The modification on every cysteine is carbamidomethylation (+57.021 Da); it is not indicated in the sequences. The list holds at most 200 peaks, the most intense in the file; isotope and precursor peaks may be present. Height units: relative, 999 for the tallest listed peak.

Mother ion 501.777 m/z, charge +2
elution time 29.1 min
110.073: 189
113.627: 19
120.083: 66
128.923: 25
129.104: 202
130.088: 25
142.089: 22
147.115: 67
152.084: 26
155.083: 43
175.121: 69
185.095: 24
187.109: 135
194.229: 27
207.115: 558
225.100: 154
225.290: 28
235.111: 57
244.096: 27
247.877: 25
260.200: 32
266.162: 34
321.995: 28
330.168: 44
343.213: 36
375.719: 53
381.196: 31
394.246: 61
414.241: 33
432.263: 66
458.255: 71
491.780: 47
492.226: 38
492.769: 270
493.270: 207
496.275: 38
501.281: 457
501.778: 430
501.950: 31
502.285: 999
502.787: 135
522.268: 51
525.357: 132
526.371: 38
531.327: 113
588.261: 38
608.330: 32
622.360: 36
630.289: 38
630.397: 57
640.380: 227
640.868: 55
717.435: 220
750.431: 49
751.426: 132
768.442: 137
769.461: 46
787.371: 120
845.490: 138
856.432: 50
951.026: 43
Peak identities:
* 147.115 = y1
* 260.200 = y2
* 525.357 = y4
* 640.380 = y5
* 768.442 = y6
* 458.255 = y7^2+
* 235.111 = b2
* 856.432 = b7
* 129.104 = y1-H2O
* 130.088 = y1-NH3
* 622.360 = y5-H2O
* 750.431 = y6-H2O
* 751.426 = y6-NH3
* 375.719 = y6-H2O^2+
* 207.115 = a2
* 492.769 = precursor-H2O^2+
* 501.778 = precursor^2+
* 244.096 = int. QD
* 266.162 = int. HK
* 110.073 = imm H
* 120.083 = imm F
* 493.270 = precursor-H2O^2+ isotope
Candidate peptides:
1. SFQDHKLK [very high, 99%]
Modifications: none; Molecular formula: C45H71N13O13; Theoretical neutral mass: 1001.5294 Da; Cleavages seen: 6 of 7; Source protein: Protein FRG1 (FRG1, Q14331); Precursor neutral mass: 1001.539 Da

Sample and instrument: The analysed material came from Homo sapiens. Ion dissociation was performed by HCD.